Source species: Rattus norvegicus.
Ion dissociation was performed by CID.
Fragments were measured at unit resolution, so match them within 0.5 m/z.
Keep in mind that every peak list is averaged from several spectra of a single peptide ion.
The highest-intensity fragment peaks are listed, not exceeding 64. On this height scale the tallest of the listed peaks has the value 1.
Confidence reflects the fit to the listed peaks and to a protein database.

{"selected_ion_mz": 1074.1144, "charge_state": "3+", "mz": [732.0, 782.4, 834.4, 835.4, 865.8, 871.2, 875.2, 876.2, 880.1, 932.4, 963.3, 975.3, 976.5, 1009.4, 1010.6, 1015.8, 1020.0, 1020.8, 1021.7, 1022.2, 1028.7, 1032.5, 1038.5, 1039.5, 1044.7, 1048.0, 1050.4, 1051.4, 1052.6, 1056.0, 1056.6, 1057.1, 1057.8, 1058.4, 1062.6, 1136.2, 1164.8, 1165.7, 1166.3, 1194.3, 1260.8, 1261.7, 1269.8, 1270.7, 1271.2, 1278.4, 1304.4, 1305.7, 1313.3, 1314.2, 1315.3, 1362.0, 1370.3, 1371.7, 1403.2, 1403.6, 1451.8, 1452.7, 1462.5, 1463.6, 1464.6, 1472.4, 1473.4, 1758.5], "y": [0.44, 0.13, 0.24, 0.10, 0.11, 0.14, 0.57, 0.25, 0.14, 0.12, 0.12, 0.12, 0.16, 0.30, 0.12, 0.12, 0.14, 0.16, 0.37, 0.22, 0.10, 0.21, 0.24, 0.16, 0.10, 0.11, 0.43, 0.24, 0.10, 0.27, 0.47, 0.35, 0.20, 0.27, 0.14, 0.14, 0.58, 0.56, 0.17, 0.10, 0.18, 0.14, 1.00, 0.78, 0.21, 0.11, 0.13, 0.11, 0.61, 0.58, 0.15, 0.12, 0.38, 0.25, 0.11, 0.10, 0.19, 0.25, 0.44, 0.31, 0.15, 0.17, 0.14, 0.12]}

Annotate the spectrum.
834.4: y8
963.3: y9 +E
1050.4: y10 +S
1278.4: y12 +LD
1462.5: y14 +PS
732.0: y14 2+
782.4: y15 2+ +T
875.2: y17 2+ +GK
1056.0: y20 2+ +C(cam)SD
1136.2: y21 2+ +C(cam)
1164.8: y22 2+ +G
1269.8: y24 2+ +PL
1313.3: y25 2+ +S
1370.3: y26 2+ +N
1021.7: y28 3+ +C(cam)Y
1472.4: b13
880.1: b16 2+ +GKT
1028.7: b19 2+ +PSL
1194.3: b22 2+ +DSE
1403.2: b26 2+
1032.5: y10-H2O
932.4: y18 2+ or b9-H2O
1451.8: y27 2+ or b27 2+
835.4: y8 isotope
1051.4: y10 isotope
1463.6: y14 isotope
1473.4: b13 isotope

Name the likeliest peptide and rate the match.
1. ASC(cam)YNSPLGC(cam)C(cam)SDGKTPSLDSEGSNC(cam)PATK - 99%

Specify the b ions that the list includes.
b13, b16, b19, b22 and b26.

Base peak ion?
The peak at m/z 1269.8 is the ion y24 2+, which here means the last 24 residues (PLGCCSDGKTPSLDSEGSNCPATK), charge 2+.

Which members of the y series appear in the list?
y8, y9, y10, y12, y14, y15, y17, y20, y21, y22, y24, y25, y26 and y28.